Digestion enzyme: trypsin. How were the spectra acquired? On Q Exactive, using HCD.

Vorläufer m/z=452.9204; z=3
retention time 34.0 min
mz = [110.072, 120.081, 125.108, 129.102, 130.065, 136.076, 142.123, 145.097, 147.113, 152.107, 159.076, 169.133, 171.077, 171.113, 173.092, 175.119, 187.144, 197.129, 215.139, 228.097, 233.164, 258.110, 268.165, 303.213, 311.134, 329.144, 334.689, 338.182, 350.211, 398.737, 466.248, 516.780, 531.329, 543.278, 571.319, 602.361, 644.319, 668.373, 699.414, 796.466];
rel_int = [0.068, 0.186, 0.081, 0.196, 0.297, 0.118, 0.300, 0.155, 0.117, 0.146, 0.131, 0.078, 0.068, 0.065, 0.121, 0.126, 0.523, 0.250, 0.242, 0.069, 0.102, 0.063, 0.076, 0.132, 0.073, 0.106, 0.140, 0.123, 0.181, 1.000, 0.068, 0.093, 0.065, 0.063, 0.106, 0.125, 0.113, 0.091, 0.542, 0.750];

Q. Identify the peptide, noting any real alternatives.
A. LTASSTPPALDRK
Estimated probability: 99%

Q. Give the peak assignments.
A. 398.737 -> y7 2+, 796.466 -> y7, 699.414 -> y6, 187.144 -> a2, 197.129 -> b2-H2O, 215.139 -> b2, 129.102 -> y1-H2O, 350.211 -> y6 2+, 145.097 -> internal TA-CO, 303.213 -> y2, 159.076 -> internal AS, 602.361 -> y5, 173.092 -> internal TA, 147.113 -> y1, 268.165 -> b3-H2O, 531.329 -> y4, 543.278 -> b6-H2O

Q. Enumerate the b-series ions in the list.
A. b2.

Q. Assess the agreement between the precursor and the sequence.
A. The m/z should be 452.9209 in theory, so the error is -1.1 ppm.

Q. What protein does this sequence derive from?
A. Exportin-4 (Xpo4, Q9ESJ0), residues 1116 to 1128.

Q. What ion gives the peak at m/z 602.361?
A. The peak at m/z 602.361 comes from y5, that is, the last 5 residues (ALDRK), charge 1+.